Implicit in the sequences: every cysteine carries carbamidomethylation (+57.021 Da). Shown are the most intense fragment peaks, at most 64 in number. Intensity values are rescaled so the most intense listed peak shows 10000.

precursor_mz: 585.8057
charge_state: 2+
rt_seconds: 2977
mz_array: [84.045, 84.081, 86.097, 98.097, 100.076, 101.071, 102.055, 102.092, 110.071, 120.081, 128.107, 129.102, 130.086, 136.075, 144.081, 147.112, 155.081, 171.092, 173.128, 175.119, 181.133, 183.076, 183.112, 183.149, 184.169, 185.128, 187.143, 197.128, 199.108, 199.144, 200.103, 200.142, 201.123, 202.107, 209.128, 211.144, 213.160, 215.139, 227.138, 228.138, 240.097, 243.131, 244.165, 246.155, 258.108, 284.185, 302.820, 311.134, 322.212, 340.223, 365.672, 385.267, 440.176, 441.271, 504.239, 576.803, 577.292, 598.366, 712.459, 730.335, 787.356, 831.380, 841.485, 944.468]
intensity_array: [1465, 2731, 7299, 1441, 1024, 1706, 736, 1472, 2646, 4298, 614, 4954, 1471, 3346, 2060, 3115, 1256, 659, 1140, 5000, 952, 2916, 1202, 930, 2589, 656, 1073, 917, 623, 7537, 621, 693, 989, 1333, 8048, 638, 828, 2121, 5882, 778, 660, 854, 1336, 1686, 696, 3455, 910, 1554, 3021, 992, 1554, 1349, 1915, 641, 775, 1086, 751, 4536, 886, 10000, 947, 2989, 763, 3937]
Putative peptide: (+26)-VTLTPEEEAR (more likely than not, 75%)
Peak annotations: imm. E-18 (84.045), imm. L/I (86.097), a_1 (98.097), imm. E (102.055), y_1 (175.119), internal TL-28 (187.143), internal TL-18 (197.128), internal TP (199.108), a_2 (199.144), b_2-18 (209.128), internal TL (215.139), b_2 (227.138), y_2 (246.155), b_3-18 (322.212), b_3 (340.223), y_6^2 (365.672), b_4 (441.271), y_4 (504.239), prec-18^2 (576.803), prec-17^2 (577.292), y_6 (730.335), y_7 (831.380), y_8 (944.468)

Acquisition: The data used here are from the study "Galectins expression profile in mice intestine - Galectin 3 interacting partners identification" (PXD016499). The sample comes from Mus musculus. Sample conditions: strain: C57BL/6; material: jejunum enterocytes. Digested with trypsin. Fragmented using HCD.